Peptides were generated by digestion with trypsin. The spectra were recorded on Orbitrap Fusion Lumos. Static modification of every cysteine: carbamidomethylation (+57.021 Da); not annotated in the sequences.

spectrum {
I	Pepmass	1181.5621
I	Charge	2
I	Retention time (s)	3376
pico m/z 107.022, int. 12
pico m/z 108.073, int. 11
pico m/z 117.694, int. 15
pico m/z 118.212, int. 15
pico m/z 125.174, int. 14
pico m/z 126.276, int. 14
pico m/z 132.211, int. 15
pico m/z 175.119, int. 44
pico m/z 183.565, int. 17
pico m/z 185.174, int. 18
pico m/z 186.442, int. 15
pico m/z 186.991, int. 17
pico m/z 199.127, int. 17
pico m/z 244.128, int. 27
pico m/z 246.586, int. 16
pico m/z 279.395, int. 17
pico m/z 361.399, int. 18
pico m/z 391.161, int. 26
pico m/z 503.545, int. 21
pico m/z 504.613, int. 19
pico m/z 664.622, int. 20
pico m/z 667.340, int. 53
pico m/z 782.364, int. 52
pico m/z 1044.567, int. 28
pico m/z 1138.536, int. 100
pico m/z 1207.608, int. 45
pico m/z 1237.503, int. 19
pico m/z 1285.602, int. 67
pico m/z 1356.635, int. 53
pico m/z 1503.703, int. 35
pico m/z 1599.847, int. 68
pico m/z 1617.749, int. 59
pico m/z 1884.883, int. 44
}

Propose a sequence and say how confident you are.
SGVM(ox)SPGLNFAFGAIDDSYIER (very likely)

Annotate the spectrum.
175.119,y(1)
244.128,b(3)
391.161,b(4)
667.340,y(5)
782.364,y(6)
1138.536,y(10)
1285.602,y(11)
1356.635,y(12)
1503.703,y(13)
1617.749,y(14)
1884.883,y(17)

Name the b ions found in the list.
b3 and b4.